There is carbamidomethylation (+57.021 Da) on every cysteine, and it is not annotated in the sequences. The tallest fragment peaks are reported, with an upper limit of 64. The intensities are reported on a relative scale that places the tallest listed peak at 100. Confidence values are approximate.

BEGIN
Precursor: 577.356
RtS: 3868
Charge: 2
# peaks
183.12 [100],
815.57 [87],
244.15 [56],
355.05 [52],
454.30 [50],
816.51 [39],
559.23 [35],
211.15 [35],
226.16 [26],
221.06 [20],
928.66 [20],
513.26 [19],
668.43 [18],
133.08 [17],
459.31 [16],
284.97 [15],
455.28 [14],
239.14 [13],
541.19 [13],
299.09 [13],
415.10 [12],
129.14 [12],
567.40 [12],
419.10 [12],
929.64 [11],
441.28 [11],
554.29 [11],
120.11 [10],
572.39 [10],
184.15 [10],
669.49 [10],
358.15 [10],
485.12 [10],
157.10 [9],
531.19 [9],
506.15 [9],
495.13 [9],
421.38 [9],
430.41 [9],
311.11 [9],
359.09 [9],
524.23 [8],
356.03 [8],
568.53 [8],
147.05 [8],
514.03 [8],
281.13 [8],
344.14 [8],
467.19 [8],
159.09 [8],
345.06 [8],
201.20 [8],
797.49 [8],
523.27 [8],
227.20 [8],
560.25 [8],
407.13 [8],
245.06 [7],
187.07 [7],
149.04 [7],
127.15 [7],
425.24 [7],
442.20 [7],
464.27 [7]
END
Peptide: GAPIFTLPLPK (confident, 99%)
PTMs: none | Molecular formula: C57H92N12O13 | Calculated mass: 1152.6907 Da | Share of listed intensity explained: 38% | Bond coverage: 8 of 10 | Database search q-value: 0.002 | Species: Trypanosoma brucei | Observed mass: 1152.697 Da
Interpreted peaks: F immonium (120.11), b2 (129.14), y1 (147.05), b3 (226.16), y2 (244.15), y4 (454.30), y4 iso1 (455.28), y9^2 (513.26), y5 (567.40), y6 (668.43), y6 iso1 (669.49), y7 (815.57), y7 iso1 (816.51), y8 (928.66), y8 iso1 (929.64)

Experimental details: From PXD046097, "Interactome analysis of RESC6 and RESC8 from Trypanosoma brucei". organism=Trypanosoma brucei. Experimental condition: strain: procyclic form 29-13; material: mitochondrial extract; extract: streptavidin pulldown of biotinylated proteins; genotype: RESC6-TurboID, RESC14 RNAi. Proteins were digested with trypsin. Acquired on Orbitrap Fusion Lumos with HCD. Fragments were measured at unit resolution, so match them within 0.5 m/z.